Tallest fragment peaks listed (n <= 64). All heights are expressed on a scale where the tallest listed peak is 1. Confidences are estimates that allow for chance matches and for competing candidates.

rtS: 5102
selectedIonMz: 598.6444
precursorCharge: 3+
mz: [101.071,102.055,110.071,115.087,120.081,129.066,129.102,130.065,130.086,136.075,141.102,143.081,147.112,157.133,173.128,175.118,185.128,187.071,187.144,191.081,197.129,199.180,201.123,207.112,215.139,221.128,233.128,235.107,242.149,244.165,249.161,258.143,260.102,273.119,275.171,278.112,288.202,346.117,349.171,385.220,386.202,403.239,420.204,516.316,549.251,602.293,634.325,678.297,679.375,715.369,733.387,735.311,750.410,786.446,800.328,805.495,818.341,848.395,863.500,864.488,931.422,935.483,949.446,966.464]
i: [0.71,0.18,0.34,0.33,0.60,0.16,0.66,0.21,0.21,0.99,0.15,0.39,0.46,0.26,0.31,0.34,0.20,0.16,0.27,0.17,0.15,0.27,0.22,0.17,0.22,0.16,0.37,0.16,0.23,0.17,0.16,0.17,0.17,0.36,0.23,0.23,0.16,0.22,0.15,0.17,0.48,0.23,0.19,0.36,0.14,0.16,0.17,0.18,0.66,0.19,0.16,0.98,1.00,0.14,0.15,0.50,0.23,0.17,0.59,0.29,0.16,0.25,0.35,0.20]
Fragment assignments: imm. Q at 101.071, y1-H2O at 129.102, y1-NH3 at 130.086, imm. Y at 136.075, y1 at 147.112, y2-NH3 at 258.143, b3 at 273.119, y2 at 275.171, int. C[+57.0215]GQ at 346.117, y3-H2O at 385.220, b4 at 386.202, y4 at 516.316, y5 at 679.375, y6-NH3 at 733.387, y6 at 750.410, b8-H2O at 800.328, b8 at 818.341, y7 at 863.500, b9 at 931.422
Sequence: GSQLC[+57.0215]GQSIIAYLQQK [0.99]
Modifications: carbamidomethylation on C5
Error: -1.6 ppm
Cleavages seen: 9 of 15
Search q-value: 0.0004
Precursor neutral mass: 1792.911 Da
Stretches of unproven order: G1-Q3, C5-S8, L13-Q14

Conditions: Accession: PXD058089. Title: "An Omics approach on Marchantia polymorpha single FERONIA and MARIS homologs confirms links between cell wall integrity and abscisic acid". Sample from Marchantia polymorpha. Recorded for this sample: run type: fraction series; material: thallus with rhizoids; pooled conditions: Tak-1, Tak-2, Mpfer-1, Mpmri-1; extract: strong cation exchange fractionation; fraction: SCX fraction 8. Protease used: trypsin. Instrument: Q Exactive Plus (fragmentation by HCD).